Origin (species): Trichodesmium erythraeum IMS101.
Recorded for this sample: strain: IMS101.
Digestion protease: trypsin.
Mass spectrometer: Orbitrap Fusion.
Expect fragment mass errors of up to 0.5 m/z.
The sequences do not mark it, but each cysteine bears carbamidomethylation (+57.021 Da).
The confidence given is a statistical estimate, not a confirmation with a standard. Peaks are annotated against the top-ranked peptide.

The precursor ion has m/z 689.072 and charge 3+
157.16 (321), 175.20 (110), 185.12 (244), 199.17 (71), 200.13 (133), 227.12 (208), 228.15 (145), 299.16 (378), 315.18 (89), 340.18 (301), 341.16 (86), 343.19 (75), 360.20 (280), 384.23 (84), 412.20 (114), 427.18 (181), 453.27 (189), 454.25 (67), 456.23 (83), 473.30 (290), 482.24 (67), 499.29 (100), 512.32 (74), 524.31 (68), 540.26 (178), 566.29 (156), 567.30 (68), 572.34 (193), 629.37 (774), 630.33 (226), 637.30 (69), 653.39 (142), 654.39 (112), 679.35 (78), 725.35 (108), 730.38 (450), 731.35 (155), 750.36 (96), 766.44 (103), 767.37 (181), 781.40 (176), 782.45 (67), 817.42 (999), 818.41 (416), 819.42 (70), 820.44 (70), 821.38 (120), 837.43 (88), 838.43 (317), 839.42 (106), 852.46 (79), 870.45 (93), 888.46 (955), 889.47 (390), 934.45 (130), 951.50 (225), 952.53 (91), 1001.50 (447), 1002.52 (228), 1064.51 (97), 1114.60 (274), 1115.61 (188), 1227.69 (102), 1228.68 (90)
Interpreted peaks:
m/z 157.16: a2
m/z 175.20: y1
m/z 185.12: b2
m/z 299.16: b3
m/z 315.18: y6++
m/z 343.19: y3-NH3
m/z 360.20: y3
m/z 384.23: a4
m/z 412.20: b4
m/z 456.23: y4-NH3
m/z 473.30: y4
m/z 482.24: b5-NH3
m/z 499.29: b5
m/z 572.34: y5
m/z 629.37: y6
m/z 630.33: y6 M+1
m/z 725.35: b7
m/z 730.38: y7
m/z 731.35: y7 M+1
m/z 817.42: y8
m/z 818.41: y8 M+1
m/z 820.44: b8-H2O
m/z 821.38: b8-NH3
m/z 838.43: b8
m/z 839.42: b8 M+1
m/z 870.45: y9-H2O
m/z 888.46: y9
m/z 889.47: y9 M+1
m/z 934.45: b9-NH3
m/z 951.50: b9
m/z 952.53: b9 M+1
m/z 1001.50: y10
m/z 1002.52: y10 M+1
m/z 1064.51: b10
m/z 1114.60: y11
m/z 1115.61: y11 M+1
m/z 1227.69: y12
m/z 1228.68: y12 M+1
Peptide matches:
  ALNISPELILLASTGVIGQR, probability 99%
Calculated monoisotopic mass: 2064.1943 Da
Explained intensity: 75%
Bond coverage: 16 of 19
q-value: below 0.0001
Taxon: Trichodesmium erythraeum